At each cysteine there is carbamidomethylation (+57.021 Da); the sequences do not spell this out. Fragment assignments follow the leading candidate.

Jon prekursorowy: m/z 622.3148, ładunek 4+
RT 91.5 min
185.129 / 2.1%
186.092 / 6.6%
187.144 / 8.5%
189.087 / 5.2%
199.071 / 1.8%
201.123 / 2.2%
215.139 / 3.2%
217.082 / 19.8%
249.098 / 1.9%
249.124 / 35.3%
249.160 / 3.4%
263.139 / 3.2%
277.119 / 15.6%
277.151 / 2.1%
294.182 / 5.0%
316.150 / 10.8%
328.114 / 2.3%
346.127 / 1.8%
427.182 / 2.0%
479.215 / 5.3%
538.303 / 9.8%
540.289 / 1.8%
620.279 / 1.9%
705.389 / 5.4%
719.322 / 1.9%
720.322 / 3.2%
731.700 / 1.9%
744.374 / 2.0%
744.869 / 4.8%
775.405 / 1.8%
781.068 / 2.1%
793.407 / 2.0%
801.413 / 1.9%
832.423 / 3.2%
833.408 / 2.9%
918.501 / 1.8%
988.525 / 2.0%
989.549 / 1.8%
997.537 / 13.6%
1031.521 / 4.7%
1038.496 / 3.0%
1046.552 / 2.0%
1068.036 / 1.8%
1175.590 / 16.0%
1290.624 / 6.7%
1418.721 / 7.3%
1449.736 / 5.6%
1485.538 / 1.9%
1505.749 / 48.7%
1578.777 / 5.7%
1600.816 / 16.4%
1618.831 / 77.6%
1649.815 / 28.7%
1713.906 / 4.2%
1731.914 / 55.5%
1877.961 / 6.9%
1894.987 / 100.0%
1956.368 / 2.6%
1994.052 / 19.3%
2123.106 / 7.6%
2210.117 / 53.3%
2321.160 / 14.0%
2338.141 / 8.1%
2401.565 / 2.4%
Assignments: [(1894.987, "y16+"), (1618.831, "y14+"), (1731.914, "y15+"), (2210.117, "y19+"), (1505.749, "y13+"), (249.124, "a2+"), (217.082, "int. ES"), (1994.052, "y17+"), (1600.816, "y14-H2O+"), (1175.590, "y10+"), (277.119, "b2+"), (2321.160, "y20-H2O+"), (997.537, "y17++"), (316.150, "int. SEV"), (538.303, "y4+"), (2123.106, "y18+"), (1418.721, "y12+"), (1877.961, "y16-NH3+"), (1290.624, "y11+"), (479.215, "int. SEVY"), (189.087, "int. ES-CO"), (294.182, "y2+"), (744.869, "y13-NH3++"), (1713.906, "y15-H2O+"), (263.139, "int. VY"), (328.114, "int. ESE-H2O"), (201.123, "int. LS"), (277.151, "y2-NH3+"), (744.374, "y13-H2O++"), (1046.552, "y9+"), (988.525, "y17-H2O++"), (731.700, "b19+++"), (801.413, "y14-NH3++"), (989.549, "y8+"), (540.289, "y14+++"), (199.071, "int. ES-H2O"), (346.127, "int. ESE")]
First choice: FESEVYILSKDEGGRHTPFFK, probability 99%
PTMs: none; Elemental formula: C115H168N28O34; Calculated monoisotopic mass: 2485.2278 Da; Explained intensity: 83%; Bond coverage: 14 of 20; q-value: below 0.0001; Neutral mass: 2485.230 Da; Order not shown by the fragments: F1-E2, G14-T17, P18-F19, F20-K21

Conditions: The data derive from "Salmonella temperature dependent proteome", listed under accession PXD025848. Sample from Salmonella enterica subsp. enterica serovar Typhimurium str. 14028S. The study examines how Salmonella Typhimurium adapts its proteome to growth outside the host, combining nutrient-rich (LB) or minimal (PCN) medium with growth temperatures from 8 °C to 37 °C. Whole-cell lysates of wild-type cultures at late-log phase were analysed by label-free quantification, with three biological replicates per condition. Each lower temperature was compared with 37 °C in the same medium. Conditions of this sample: strain: 14028s (NCTC 12023); genotype: wild type; material: whole cell lysate; treatment: growth temperature 20 °C; medium: LB medium. Digestion enzyme: trypsin. Measured on Q Exactive.